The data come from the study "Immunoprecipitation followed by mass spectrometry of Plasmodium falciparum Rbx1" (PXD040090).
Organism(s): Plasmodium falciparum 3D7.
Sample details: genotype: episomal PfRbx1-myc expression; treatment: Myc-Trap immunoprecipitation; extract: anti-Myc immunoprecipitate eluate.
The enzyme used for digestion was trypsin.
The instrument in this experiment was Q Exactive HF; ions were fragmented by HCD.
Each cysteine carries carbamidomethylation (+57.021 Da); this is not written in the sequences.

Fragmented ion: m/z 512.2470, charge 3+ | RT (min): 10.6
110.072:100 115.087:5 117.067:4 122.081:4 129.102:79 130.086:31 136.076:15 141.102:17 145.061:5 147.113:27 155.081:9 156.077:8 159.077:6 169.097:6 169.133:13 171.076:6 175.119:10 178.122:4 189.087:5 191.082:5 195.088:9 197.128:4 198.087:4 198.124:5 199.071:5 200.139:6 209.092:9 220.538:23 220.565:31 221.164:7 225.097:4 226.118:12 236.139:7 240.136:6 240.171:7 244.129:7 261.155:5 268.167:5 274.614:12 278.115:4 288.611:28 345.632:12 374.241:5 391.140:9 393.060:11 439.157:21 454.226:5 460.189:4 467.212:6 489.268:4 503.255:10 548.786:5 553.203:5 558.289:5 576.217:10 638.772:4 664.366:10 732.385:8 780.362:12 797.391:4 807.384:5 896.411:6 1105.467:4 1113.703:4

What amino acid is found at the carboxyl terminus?
K, lysine.

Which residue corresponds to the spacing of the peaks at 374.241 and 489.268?
Observed 115.027, residue mass 115.027, matched to aspartate (D).

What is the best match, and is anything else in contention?
HGEN(deam)HNLDKDNLK
Est. probability: 95%
Alternative assignments: nothing close

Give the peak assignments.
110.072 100 imm(H)
115.087 5 n/a
117.067 4 n/a
122.081 4 n/a
129.102 79 y1-H2O
130.086 31 y1-NH3
136.076 15 n/a
141.102 17 n/a
145.061 5 n/a
147.113 27 y1
155.081 9 n/a
156.077 8 n/a
159.077 6 n/a
169.097 6 n/a
169.133 13 n/a
171.076 6 n/a
175.119 10 n/a
178.122 4 n/a
189.087 5 n/a
191.082 5 n/a
195.088 9 b2
197.128 4 n/a
198.087 4 n/a
198.124 5 n/a
199.071 5 n/a
200.139 6 n/a
209.092 9 n/a
220.538 23 n/a
220.565 31 n/a
221.164 7 n/a
225.097 4 n/a
226.118 12 n/a
236.139 7 n/a
240.136 6 n/a
240.171 7 n/a
244.129 7 n/a
261.155 5 n/a
268.167 5 n/a
274.614 12 n/a
278.115 4 n/a
288.611 28 b5++
345.632 12 b6++
374.241 5 y3
391.140 9 n/a
393.060 11 n/a
439.157 21 b4
454.226 5 n/a
460.189 4 n/a
467.212 6 n/a
489.268 4 y4
503.255 10 n/a
548.786 5 y9++
553.203 5 n/a
558.289 5 n/a
576.217 10 b5
638.772 4 n/a
664.366 10 n/a
732.385 8 y6
780.362 12 n/a
797.391 4 n/a
807.384 5 n/a
896.411 6 n/a
1105.467 4 n/a
1113.703 4 n/a

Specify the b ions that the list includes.
b2, b4, b5 and b6.